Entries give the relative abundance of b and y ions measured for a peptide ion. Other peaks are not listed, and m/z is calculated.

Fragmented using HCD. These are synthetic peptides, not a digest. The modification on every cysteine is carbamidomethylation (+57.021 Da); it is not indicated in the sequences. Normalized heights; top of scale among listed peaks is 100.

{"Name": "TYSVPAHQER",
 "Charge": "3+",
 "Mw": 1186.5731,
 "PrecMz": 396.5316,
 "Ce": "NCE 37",
 "MZ": [923.47, 836.44, 737.37, 640.32, 569.28, 432.22, 418.72, 369.19, 352.15, 320.66, 304.16, 285.14, 265.12, 175.12],
 "h": [2, 1, 100, 67, 70, 53, 1, 54, 1, 28, 17, 88, 6, 35],
 "label": ["y8", "y7", "y6", "y5", "y4", "y3", "y7++", "y6++", "b3", "y5++", "y2", "y4++", "b2", "y1"]}

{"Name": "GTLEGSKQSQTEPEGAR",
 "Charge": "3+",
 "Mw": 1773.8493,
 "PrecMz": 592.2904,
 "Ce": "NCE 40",
 "MZ": [1102.51, 974.45, 888.44, 887.42, 801.41, 759.36, 752.36, 687.83, 659.32, 658.32, 615.81, 529.27, 432.22, 401.21, 303.18, 272.16, 265.14, 246.16, 175.12, 159.08],
 "h": [13, 27, 6, 10, 3, 27, 6, 10, 6, 17, 4, 100, 9, 12, 23, 2, 13, 2, 17, 11],
 "label": ["y10", "y9", "b9", "y8", "b8", "y7", "y14++", "y13++", "y12++", "y6", "y11++", "y5", "y4", "b8++", "y3", "b3", "y5++", "y2", "y1", "b2"]}

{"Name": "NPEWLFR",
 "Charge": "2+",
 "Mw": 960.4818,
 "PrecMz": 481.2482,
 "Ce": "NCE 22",
 "MZ": [847.45, 787.38, 750.39, 640.31, 621.35, 527.22, 435.27, 424.23, 375.70, 341.15, 322.19, 311.18, 212.10, 175.12],
 "h": [3, 1, 15, 2, 31, 3, 22, 100, 2, 11, 25, 1, 15, 8],
 "label": ["y6", "b6", "y5", "b5", "y4", "b4", "y3", "y6++", "y5++", "b3", "y2", "y4++", "b2", "y1"]}

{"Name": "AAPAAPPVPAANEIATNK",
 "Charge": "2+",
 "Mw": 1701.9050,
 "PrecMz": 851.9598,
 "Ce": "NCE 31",
 "MZ": [1321.71, 1224.66, 1127.61, 1028.55, 1028.54, 780.92, 675.38, 675.37, 661.36, 514.77, 433.24, 382.21, 362.20, 311.17, 261.16, 240.13, 147.11, 143.08],
 "h": [57, 10, 3, 28, 28, 7, 3, 3, 100, 4, 3, 28, 3, 34, 4, 43, 5, 1],
 "label": ["y13", "y12", "y11", "b12", "y10", "y16++", "b8", "y6", "y13++", "y10++", "y4", "b5", "y3", "b4", "y2", "b3", "y1", "b2"]}

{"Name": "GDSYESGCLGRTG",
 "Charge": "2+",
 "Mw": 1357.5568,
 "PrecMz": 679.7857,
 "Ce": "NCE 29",
 "MZ": [1186.52, 1182.48, 1099.48, 936.42, 807.38, 720.35, 663.32, 639.23, 591.75, 552.19, 550.25, 503.29, 423.15, 390.21, 333.19, 260.09, 177.09, 173.06],
 "h": [4, 3, 10, 69, 100, 49, 15, 2, 2, 5, 5, 16, 2, 32, 6, 17, 4, 7],
 "label": ["y11", "b11", "y10", "y9", "y8", "y7", "y6", "b6", "b11++", "b5", "y10++", "y5", "b4", "y4", "y3", "b3", "y2", "b2"]}

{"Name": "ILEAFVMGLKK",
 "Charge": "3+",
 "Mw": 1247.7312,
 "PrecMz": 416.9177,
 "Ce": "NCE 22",
 "MZ": [1022.57, 893.53, 861.45, 822.49, 675.42, 673.39, 576.35, 574.32, 568.33, 511.79, 447.27, 445.31, 427.26, 411.75, 388.29, 356.22, 338.21, 288.68, 275.21, 227.18, 223.16, 147.11],
 "h": [1, 10, 1, 10, 10, 3, 23, 5, 99, 100, 17, 16, 2, 8, 1, 2, 2, 5, 2, 22, 1, 4],
 "label": ["y9", "y8", "b8", "y7", "y6", "b6", "y5", "b5", "y10++", "y9++", "y8++", "y4", "b4", "y7++", "y3", "b3", "y6++", "y5++", "y2", "b2", "y4++", "y1"]}

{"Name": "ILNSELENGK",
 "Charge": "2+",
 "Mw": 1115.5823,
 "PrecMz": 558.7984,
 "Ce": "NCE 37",
 "MZ": [1003.51, 970.48, 890.42, 776.38, 689.35, 560.30, 557.29, 447.22, 445.71, 428.25, 341.22, 318.18, 227.18, 204.13, 147.11],
 "h": [20, 1, 75, 47, 23, 65, 2, 57, 1, 1, 7, 100, 61, 29, 13],
 "label": ["y9", "b9", "y8", "y7", "y6", "y5", "b5", "y4", "y8++", "b4", "b3", "y3", "b2", "y2", "y1"]}

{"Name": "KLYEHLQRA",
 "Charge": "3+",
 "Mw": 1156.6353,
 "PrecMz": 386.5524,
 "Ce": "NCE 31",
 "MZ": [916.46, 753.40, 624.36, 534.29, 515.28, 487.30, 458.74, 377.20, 374.21, 336.18, 312.68, 246.16],
 "h": [18, 62, 69, 3, 30, 100, 31, 14, 60, 2, 73, 10],
 "label": ["y7", "y6", "y5", "b4", "y8++", "y4", "y7++", "y6++", "y3", "b5++", "y5++", "y2"]}

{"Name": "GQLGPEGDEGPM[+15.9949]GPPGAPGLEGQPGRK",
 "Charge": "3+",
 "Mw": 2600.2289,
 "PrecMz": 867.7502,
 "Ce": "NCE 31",
 "MZ": [1661.84, 1563.67, 1417.75, 1360.73, 1263.68, 1241.51, 1208.58, 1184.49, 1152.04, 1123.53, 1109.61, 1075.00, 1038.57, 1010.48, 981.97, 941.52, 940.40, 924.46, 884.49, 883.38, 859.94, 831.43, 771.41, 754.34, 709.38, 680.87, 642.37, 639.31, 632.34, 585.35, 583.82, 582.29, 555.31, 519.79, 471.26, 457.29, 442.75, 386.21, 360.24, 356.19, 321.69, 303.21, 299.17, 186.09, 147.11],
 "h": [1, 1, 6, 9, 12, 3, 18, 2, 43, 31, 5, 4, 72, 19, 5, 9, 2, 15, 3, 2, 20, 13, 14, 1, 13, 24, 21, 1, 6, 3, 3, 7, 4, 64, 5, 36, 2, 2, 2, 9, 2, 1, 14, 100, 1],
 "label": ["y17", "b17", "y15", "y14", "y13", "b13", "y25++", "b12", "y24++", "y23++", "y11", "y22++", "y10", "y21++", "y20++", "y9", "b10", "y19++", "y8", "b9", "y18++", "y17++", "y7", "b8", "y15++", "y14++", "y6", "b7", "y13++", "y5", "y12++", "b6", "y11++", "y10++", "y9++", "y4", "y8++", "y7++", "y3", "b4", "y6++", "y2", "b3", "b2", "y1"]}

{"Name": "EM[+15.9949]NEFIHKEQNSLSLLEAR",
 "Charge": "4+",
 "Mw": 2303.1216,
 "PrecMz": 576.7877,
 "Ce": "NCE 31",
 "MZ": [917.38, 888.51, 852.39, 801.48, 762.91, 752.33, 694.38, 688.40, 676.69, 667.24, 651.79, 606.29, 601.37, 520.17, 501.89, 488.28, 459.19, 375.20, 344.70, 301.19, 277.09, 246.16, 244.65, 175.12],
 "h": [2, 2, 2, 10, 2, 4, 2, 100, 1, 1, 1, 2, 31, 2, 1, 71, 1, 45, 1, 3, 4, 30, 5, 10],
 "label": ["b7", "y8", "b14++", "y7", "y13++", "b12++", "y12++", "y6", "y17+++", "b5", "b10++", "b15+++", "y5", "b4", "b12+++", "y4", "b7++", "y3", "y6++", "y5++", "b2", "y2", "y4++", "y1"]}

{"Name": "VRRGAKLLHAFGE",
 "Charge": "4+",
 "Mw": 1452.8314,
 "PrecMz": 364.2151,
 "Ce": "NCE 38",
 "MZ": [894.60, 781.52, 668.43, 551.85, 540.34, 516.33, 447.80, 391.26, 368.24, 344.56, 334.72, 206.64, 205.08, 148.06],
 "h": [3, 3, 4, 6, 7, 17, 10, 3, 22, 100, 11, 7, 6, 24],
 "label": ["b8", "b7", "b6", "b10++", "b5", "b9++", "b8++", "b7++", "b10+++", "b9+++", "b6++", "b3++", "y2", "y1"]}

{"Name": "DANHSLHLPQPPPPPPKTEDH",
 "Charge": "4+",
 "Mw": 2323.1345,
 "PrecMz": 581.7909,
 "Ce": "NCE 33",
 "MZ": [1114.55, 1017.50, 920.45, 888.43, 823.39, 775.35, 726.34, 654.33, 642.34, 638.29, 606.31, 605.80, 557.78, 557.28, 517.27, 509.25, 501.19, 493.25, 479.58, 460.73, 444.72, 438.17, 412.20, 404.54, 404.20, 400.15, 388.18, 372.19, 371.85, 329.17, 271.10, 263.11, 187.07, 156.08],
 "h": [3, 6, 6, 7, 15, 12, 14, 6, 2, 6, 42, 16, 71, 94, 2, 18, 4, 4, 5, 9, 10, 3, 6, 9, 6, 1, 21, 6, 7, 3, 5, 9, 5, 100],
 "label": ["y10", "y9", "y8", "b8", "y7", "b7", "y6", "b12++", "b18+++", "b6", "y11++", "b11++", "y10++", "b10++", "y14+++", "y9++", "y4", "b9++", "y13+++", "y8++", "b8++", "b4", "y7++", "y11+++", "b11+++", "y3", "b7++", "y10+++", "b10+++", "b9+++", "y2", "b5++", "b2", "y1"]}

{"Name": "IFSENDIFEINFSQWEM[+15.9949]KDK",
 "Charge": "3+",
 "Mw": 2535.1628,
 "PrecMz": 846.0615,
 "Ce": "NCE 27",
 "MZ": [1717.79, 1570.72, 1441.68, 1328.59, 1214.55, 1212.05, 1138.51, 1095.50, 1095.00, 1067.48, 1030.48, 980.45, 973.45, 915.94, 859.40, 852.39, 819.39, 785.86, 721.34, 706.30, 666.31, 664.80, 537.27, 348.19, 261.16, 147.11],
 "h": [4, 4, 5, 12, 7, 21, 100, 17, 8, 9, 19, 3, 10, 14, 26, 6, 2, 7, 5, 6, 5, 2, 6, 8, 41, 2],
 "label": ["y13", "y12", "y11", "y10", "y9", "y19++", "y18++", "b9", "y17++", "y8", "y16++", "y7", "y15++", "y14++", "y13++", "y6", "b7", "y12++", "y11++", "b6", "y5", "y10++", "y4", "b3", "b2", "y1"]}